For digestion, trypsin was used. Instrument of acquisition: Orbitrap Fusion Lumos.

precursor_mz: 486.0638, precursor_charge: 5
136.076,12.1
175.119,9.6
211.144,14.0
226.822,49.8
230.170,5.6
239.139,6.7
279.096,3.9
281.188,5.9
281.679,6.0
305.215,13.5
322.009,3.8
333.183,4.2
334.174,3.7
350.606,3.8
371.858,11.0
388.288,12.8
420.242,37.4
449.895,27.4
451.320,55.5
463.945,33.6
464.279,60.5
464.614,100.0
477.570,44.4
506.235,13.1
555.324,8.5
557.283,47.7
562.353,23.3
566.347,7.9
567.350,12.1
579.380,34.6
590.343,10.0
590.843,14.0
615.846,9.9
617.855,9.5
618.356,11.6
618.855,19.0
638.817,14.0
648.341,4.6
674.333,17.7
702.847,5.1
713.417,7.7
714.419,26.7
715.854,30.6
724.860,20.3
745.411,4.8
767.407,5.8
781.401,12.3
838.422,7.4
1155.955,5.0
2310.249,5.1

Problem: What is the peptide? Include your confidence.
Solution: (tmtpro)-DLRDGDHYATLNTAQK(tmtpro) 99%

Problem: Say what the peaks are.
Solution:
m/z 451.320: y1
m/z 579.380: y2
m/z 420.242: b1
m/z 557.283: b7++
m/z 371.858: b7+++
m/z 638.817: b8++
m/z 674.333: b9++
m/z 449.895: b9+++
m/z 724.860: b10++
m/z 781.401: b11++
m/z 838.422: b12++
m/z 562.353: y2-NH3
m/z 281.679: y2-NH3++
m/z 715.854: b10-H2O++
m/z 136.076: imm Y
m/z 305.215: whole tag

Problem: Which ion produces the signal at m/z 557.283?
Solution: Identity of m/z 557.283: b7++ - the first 7 residues (DLRDGDH), charge 2+.